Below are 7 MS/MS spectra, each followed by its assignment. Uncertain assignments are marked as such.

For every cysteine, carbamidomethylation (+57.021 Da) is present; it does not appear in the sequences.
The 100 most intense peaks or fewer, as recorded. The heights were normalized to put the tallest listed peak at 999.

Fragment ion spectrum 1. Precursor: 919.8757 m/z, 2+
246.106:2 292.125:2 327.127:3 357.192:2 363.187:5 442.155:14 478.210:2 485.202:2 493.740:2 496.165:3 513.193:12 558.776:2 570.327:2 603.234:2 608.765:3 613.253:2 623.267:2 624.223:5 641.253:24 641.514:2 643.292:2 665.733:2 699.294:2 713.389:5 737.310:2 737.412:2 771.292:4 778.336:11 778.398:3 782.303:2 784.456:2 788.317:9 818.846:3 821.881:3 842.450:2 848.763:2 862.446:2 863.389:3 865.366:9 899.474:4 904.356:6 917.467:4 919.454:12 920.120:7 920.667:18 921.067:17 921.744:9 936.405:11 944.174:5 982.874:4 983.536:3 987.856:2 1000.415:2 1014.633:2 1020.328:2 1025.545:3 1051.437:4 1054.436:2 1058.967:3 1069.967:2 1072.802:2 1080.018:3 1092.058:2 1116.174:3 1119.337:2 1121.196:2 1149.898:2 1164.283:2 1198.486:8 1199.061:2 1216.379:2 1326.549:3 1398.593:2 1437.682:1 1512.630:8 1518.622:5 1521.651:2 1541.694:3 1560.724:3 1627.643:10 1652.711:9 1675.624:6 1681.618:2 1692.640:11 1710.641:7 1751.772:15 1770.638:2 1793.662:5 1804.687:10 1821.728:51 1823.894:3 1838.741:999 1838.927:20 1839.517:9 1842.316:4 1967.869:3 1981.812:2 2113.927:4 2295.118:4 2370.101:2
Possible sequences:
1) PNDDAQFDASHYDSEK (90%)
PTMs: none; Chemical formula: C77H107N21O32; Calculated monoisotopic mass: 1837.7391 Da; Precursor mass error: -1.2 ppm; Neutral mass: 1837.737 Da; Order taken from the database: P1-N2, H11-Y12
Identified fragments: 327.127 is b3, 363.187 is y3, 442.155 is b4, 478.210 is y4, 496.165 is b5-NH3, 513.193 is b5, 613.253 is a6, 623.267 is y5-H2O, 624.223 is b6-NH3, 641.253 is b6, 771.292 is b7-NH3, 778.336 is y6, 782.303 is b14^2, 788.317 is b7, 865.366 is y7, 936.405 is y8, 1051.437 is y9, 1326.549 is y11, 1512.630 is y13, 1627.643 is y14, 1675.624 is b15-NH3, 1692.640 is b15, 1838.741 is precursor

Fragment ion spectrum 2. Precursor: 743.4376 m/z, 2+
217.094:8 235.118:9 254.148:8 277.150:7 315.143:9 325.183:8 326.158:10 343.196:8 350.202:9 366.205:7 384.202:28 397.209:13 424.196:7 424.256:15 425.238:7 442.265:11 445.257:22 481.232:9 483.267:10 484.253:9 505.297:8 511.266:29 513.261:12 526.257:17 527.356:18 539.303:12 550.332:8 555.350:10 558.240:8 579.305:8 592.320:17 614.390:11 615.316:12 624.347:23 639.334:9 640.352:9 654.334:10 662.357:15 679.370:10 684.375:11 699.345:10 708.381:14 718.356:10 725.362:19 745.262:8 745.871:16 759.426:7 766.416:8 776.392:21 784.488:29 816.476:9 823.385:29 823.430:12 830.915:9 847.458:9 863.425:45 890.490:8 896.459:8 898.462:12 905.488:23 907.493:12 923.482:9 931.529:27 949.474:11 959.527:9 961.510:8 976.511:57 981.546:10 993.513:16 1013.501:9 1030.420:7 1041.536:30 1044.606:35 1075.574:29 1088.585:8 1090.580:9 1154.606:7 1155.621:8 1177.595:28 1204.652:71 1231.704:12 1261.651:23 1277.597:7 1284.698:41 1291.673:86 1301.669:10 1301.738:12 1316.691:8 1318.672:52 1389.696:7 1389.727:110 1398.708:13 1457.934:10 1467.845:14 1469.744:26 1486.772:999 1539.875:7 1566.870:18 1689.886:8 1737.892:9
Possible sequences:
1) ALASVIM(+15.99)GLSPILGK (90%)
PTMs: oxidation on M7; Chemical formula: C67H120N16O19S; Calculated monoisotopic mass: 1484.8636 Da; Precursor mass error: -2.0 ppm; Neutral mass: 1484.861 Da; Order taken from the database: A1-L2, A3-S4, G8-L9, P11-K15
Identified fragments: 325.183 is b4-H2O, 343.196 is b4, 424.256 is b5-H2O, 442.265 is b5, 527.356 is y5, 555.350 is b6, 614.390 is y6, 684.375 is b7-H2O, 784.488 is y8, 931.529 is y9, 959.527 is b10, 1044.606 is y10, 1284.698 is y13-NH3, 1301.738 is y13

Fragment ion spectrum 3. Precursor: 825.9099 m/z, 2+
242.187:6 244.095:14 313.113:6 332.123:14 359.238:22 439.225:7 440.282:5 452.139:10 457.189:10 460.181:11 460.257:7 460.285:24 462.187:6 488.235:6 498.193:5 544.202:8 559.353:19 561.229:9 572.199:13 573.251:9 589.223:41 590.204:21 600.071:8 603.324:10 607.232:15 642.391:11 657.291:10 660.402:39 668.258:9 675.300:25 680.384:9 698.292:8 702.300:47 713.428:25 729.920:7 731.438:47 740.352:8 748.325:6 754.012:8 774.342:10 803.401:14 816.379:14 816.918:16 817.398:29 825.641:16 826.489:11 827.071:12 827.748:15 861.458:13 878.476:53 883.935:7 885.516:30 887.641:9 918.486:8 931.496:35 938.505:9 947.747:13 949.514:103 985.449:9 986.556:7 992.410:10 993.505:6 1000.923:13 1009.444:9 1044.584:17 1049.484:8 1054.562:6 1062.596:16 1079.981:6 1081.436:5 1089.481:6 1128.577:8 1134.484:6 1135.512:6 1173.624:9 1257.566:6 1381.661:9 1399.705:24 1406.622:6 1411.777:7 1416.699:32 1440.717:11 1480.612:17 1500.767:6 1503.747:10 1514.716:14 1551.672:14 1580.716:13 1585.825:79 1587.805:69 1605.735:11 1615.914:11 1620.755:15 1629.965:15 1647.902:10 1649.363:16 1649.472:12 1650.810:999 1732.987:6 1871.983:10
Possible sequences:
1) FSNE(-18.01)EIAM(+15.99)ATVTALR (65%)
2) FSNEE(-18.01)IAM(+15.99)ATVTALR (20%)
Neutral mass: 1649.805 Da
Identified fragments (best match): 313.113 is int SNE(-18.01), 332.123 is b3-NH3, 359.238 is y3, 460.181 is b4, 460.285 is y4, 559.353 is y5, 561.229 is a5, 572.199 is b5-NH3, 589.223 is b5, 642.391 is y6-H2O, 660.402 is y6, 702.300 is b6, 713.428 is y7-H2O, 731.438 is y7, 816.918 is precursor-H2O^2, 817.398 is precursor-NH3^2, 861.458 is y8-NH3, 878.476 is y8, 885.516 is y9-CH4SO, 931.496 is y9-H2O, 949.514 is y9, 1044.584 is y10-H2O, 1062.596 is y10, 1173.624 is y11-H2O, 1399.705 is y13-NH3, 1416.699 is y13, 1503.747 is y14, 1650.810 is precursor

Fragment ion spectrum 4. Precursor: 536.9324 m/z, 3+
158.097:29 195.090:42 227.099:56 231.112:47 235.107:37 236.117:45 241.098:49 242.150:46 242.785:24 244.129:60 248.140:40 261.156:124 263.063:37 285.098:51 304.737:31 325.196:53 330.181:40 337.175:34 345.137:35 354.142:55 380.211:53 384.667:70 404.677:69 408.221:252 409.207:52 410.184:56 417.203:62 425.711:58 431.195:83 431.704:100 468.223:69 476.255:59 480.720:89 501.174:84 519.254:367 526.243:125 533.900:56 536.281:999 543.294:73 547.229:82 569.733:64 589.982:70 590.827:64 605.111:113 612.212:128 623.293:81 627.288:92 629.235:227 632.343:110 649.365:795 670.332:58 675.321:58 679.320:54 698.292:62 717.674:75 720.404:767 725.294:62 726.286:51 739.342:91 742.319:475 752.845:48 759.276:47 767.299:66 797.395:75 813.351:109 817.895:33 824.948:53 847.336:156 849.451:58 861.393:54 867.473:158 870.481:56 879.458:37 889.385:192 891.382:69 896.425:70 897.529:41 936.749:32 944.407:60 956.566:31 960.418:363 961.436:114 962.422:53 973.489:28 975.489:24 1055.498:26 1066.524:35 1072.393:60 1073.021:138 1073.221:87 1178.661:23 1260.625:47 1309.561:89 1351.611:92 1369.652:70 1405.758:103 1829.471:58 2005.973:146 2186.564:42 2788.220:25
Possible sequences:
1) LQHM(+15.99)TDFAIQFNK (99%)
PTMs: oxidation on M4; Chemical formula: C72H109N19O21S; Calculated monoisotopic mass: 1607.7766 Da; Precursor mass error: -0.8 ppm; Neutral mass: 1607.775 Da; Order taken from the database: L1-Q2, H3-M4, I9-Q10, N12-K13
Identified fragments: 242.150 is b2, 244.129 is y2-NH3, 261.156 is y2, 408.221 is y3, 480.720 is b8^2, 501.174 is int HM(+15.99)TD, 519.254 is y4-NH3, 526.243 is b4, 627.288 is b5, 632.343 is y5-NH3, 649.365 is y5, 675.321 is y11-H2O^2, 720.404 is y6, 725.294 is b6-NH3, 739.342 is y12-H2O^2, 742.319 is b6, 861.393 is a7, 867.473 is y7, 889.385 is b7, 896.425 is b8-CH4SO, 960.418 is b8, 1055.498 is b9-H2O, 1066.524 is y9-NH3

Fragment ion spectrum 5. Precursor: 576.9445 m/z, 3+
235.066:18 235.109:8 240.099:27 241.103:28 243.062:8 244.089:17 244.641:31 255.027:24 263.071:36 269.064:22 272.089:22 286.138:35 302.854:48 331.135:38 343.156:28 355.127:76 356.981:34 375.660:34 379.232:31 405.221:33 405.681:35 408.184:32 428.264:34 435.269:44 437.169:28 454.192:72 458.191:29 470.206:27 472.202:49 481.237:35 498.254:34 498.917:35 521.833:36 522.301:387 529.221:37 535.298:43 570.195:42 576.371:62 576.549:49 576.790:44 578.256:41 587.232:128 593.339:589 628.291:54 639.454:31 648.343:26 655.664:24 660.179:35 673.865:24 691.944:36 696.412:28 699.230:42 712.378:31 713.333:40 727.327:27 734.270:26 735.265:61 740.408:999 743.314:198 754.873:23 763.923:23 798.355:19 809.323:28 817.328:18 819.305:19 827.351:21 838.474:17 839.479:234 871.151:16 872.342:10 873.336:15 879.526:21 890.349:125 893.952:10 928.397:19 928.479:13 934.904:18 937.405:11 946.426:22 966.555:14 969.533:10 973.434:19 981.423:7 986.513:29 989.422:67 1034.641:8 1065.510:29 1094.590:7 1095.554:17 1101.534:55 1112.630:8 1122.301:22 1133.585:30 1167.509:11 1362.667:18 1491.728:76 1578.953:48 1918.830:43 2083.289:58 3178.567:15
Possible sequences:
1) GVEQDVDM(+15.99)VFASFIR (99%)
PTMs: oxidation on M8; Chemical formula: C76H117N19O25S; Calculated monoisotopic mass: 1727.8189 Da; Precursor mass error: -4.2 ppm; Neutral mass: 1727.812 Da; Order taken from the database: G1-E3, Q4-D5, F13-R15
Identified fragments: 244.089 is int QD, 263.071 is int DM(+15.99), 286.138 is b3, 435.269 is y3, 472.202 is int VEQD, 522.301 is y4, 529.221 is b5, 593.339 is y5, 628.291 is b6, 713.333 is y12-H2O^2, 740.408 is y6, 743.314 is b7, 839.479 is y7, 872.342 is b8-H2O, 873.336 is b8-NH3, 890.349 is b8, 986.513 is y8, 989.422 is b9, 1101.534 is y9

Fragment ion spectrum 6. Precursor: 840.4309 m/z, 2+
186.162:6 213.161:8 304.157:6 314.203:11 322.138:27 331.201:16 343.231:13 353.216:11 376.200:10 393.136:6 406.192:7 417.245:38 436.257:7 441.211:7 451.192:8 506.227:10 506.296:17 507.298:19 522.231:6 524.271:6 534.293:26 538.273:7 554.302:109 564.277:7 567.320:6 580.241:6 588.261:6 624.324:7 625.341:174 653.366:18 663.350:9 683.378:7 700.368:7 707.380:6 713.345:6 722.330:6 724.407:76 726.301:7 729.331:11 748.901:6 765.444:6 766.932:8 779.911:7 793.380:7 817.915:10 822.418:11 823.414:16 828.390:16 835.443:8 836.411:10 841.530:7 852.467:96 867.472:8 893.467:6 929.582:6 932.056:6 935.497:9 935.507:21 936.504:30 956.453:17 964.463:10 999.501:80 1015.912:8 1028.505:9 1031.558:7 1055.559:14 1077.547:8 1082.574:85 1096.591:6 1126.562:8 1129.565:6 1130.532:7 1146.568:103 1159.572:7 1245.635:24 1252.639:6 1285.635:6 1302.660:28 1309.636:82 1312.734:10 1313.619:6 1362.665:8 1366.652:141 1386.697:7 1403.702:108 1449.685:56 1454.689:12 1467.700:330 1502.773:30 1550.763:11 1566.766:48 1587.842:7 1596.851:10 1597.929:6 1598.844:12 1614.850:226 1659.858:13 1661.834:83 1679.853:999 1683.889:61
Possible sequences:
1) LVTGYFM(+15.99)QVAHLER (99%)
PTMs: oxidation on M7; Chemical formula: C76H118N20O21S; Calculated monoisotopic mass: 1678.8501 Da; Precursor mass error: -1.7 ppm; Neutral mass: 1678.847 Da; Order taken from the database: E13-R14
Identified fragments: 213.161 is b2, 304.157 is y2, 314.203 is b3, 322.138 is int TGY, 353.216 is b4-H2O, 417.245 is y3, 506.296 is a5, 534.293 is b5, 554.302 is y4, 625.341 is y5, 663.350 is b6-H2O, 707.380 is y6-NH3, 724.407 is y6, 828.390 is b7, 835.443 is y7-NH3, 852.467 is y7, 935.507 is y8-CH4SO, 956.453 is b8, 999.501 is y8, 1082.574 is y9-CH4SO, 1126.562 is b10, 1146.568 is y9, 1245.635 is y10-CH4SO, 1302.660 is y11-CH4SO, 1309.636 is y10, 1366.652 is y11, 1403.702 is y12-CH4SO, 1449.685 is y12-H2O, 1467.700 is y12, 1502.773 is y13-CH4SO, 1566.766 is y13, 1679.853 is precursor

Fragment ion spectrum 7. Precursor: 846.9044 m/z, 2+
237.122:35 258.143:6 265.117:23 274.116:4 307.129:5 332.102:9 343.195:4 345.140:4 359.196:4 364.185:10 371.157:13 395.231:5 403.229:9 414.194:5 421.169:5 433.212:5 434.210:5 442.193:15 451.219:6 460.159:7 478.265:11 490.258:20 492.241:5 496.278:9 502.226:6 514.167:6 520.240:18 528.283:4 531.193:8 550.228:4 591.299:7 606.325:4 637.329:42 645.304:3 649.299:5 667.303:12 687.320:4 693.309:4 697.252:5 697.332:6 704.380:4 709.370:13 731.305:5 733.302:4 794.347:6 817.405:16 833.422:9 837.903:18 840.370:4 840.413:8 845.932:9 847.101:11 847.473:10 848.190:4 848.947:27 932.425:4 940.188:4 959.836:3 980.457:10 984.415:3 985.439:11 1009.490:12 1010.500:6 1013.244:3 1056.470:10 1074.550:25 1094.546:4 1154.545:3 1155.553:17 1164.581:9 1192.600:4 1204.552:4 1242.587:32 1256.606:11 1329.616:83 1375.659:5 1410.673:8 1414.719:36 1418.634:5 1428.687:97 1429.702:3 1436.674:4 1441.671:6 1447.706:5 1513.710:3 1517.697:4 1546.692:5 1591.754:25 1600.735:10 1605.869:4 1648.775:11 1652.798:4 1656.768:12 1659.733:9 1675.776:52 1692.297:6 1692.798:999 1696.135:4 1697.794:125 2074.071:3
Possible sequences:
1) TYVSSFYHAFSGAQK (99%)
PTMs: none; Chemical formula: C79H109N19O23; Calculated monoisotopic mass: 1691.7944 Da; Precursor mass error: -0.1 ppm; Neutral mass: 1691.794 Da; Order taken from the database: F6-H8, G12-A13
Identified fragments: 237.122 is a2, 258.143 is y2-NH3, 265.117 is b2, 364.185 is b3, 403.229 is y4, 433.212 is b4-H2O, 451.219 is b4, 490.258 is y5, 520.240 is b5-H2O, 637.329 is y6, 667.303 is b6-H2O, 837.903 is precursor-H2O^2, 985.439 is b8, 1056.470 is b9, 1155.553 is y10, 1242.587 is y11, 1329.616 is y12, 1410.673 is y13-H2O, 1418.634 is b13, 1428.687 is y13, 1429.702 is y13 M+1, 1546.692 is b14, 1591.754 is y14, 1692.798 is precursor

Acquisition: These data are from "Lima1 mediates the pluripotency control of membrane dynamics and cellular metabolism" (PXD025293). The sample was prepared from Mus musculus. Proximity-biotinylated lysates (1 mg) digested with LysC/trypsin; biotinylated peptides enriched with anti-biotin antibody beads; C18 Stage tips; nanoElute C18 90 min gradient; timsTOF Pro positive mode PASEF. Digestion of the proteins employed trypsin. Analysis was carried out on timsTOF Pro. Peaks come from MaxQuant's processed lists, in which most multiply charged fragments are given as 1+.